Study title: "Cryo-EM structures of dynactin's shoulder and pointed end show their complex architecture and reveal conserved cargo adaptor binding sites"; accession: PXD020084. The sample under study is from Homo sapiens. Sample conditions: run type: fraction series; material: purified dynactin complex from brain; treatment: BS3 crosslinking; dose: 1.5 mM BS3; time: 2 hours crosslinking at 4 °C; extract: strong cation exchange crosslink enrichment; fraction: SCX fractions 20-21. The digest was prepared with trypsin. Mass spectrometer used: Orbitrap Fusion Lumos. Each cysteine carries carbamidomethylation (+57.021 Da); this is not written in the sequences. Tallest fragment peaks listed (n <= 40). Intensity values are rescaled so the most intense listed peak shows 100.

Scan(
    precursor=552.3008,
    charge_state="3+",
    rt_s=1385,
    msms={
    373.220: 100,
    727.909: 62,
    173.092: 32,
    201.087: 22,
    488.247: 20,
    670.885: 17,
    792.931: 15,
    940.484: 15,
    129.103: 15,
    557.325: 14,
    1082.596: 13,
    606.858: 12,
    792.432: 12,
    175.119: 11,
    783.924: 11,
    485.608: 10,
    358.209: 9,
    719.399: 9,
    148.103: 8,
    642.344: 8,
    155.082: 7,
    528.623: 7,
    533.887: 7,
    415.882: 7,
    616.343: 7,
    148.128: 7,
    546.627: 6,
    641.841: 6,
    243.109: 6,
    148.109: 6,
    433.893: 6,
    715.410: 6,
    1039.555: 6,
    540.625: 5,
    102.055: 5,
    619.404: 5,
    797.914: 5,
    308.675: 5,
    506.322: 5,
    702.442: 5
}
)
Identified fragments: 175.119 = y1+ +R | 373.220 = y3+ +PT | 488.247 = y4+ +D | 616.343 = y5+ +K | 308.675 = y5++ | 715.410 = y6+ +V | 358.209 = y6++ | 557.325 = y9++ +RLE | 606.858 = y10++ +V | 670.885 = y11++ +Q | 727.909 = y12++ +N | 485.608 = y12+++ | 792.432 = y13++ +E | 528.623 = y13+++ | 201.087 = b2+ +AE | 940.484 = b8+ | 1039.555 = b9+ +V | 641.841 = b11++ +KD | 719.399 = y12-NH3++ | 783.924 = y13-NH3++ | 173.092 = a2+ | 546.627 = precursor-NH3+++ | 243.109 = int NQ | 102.055 = Imm-E | 642.344 = b11++ isotope | 792.931 = y13++ isotope
ID: AENQVRLEVKDPTR 99%
Elemental formula: C69H119N23O24; Error: +0.4 ppm; Cleavages seen: 10 of 13; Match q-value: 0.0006; Neutral mass: 1653.881 Da; Order not fixed by the main ion series: R6-E8, P12-T13